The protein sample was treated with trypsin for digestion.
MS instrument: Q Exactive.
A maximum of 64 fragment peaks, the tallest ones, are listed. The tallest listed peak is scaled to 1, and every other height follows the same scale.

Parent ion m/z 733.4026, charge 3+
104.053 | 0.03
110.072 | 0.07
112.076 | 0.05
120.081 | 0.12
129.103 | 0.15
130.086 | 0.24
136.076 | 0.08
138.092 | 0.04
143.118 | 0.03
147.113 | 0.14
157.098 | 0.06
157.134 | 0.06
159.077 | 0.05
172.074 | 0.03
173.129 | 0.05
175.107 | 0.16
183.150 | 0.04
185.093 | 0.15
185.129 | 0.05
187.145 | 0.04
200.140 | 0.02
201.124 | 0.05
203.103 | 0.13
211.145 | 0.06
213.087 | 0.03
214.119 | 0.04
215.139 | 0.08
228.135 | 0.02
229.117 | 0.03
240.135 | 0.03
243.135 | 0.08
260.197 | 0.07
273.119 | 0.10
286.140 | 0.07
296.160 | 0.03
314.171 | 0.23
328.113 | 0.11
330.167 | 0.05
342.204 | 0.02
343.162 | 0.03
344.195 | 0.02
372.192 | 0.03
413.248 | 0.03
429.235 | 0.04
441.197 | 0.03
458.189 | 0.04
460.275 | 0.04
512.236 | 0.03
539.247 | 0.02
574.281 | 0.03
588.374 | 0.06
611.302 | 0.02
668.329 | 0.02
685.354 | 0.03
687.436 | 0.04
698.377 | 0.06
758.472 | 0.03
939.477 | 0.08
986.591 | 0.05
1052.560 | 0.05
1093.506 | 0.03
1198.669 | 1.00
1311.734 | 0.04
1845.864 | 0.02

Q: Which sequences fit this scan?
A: TTTGNVELAIPDDLAVKAELK
Conf.: very high
Could also be: none close

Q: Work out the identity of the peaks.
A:
ion	m/z
y1	147.113
y2	260.197
y4	460.275
y5	588.374
y6	687.436
y7	758.472
y9	986.591
y11	1198.669
y12	1311.734
b2	203.103
b6	574.281
y1-H2O	129.103
y1-NH3	130.086
b2-H2O	185.093
b3-H2O	286.140
b4-H2O	343.162
b5-NH3	458.189
a2	175.107
LA-CO internal	157.134
TG internal	159.077
GN internal	172.074
IP-CO internal	183.150
LA internal	185.129
KA internal	200.140
VE-CO internal	201.124
IP internal	211.145
PD internal	213.087
NV internal	214.119
EL-CO internal	215.139
VE internal	229.117
EL internal	243.135
TGN internal	273.119
ELA-H2O internal	296.160
ELA internal	314.171
PDD internal	328.113
VEL internal	342.204
IPDD internal	441.197
PDDLA internal	512.236
PDDLAV internal	611.302

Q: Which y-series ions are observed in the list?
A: y1, y2, y4, y5, y6, y7, y9, y11 and y12.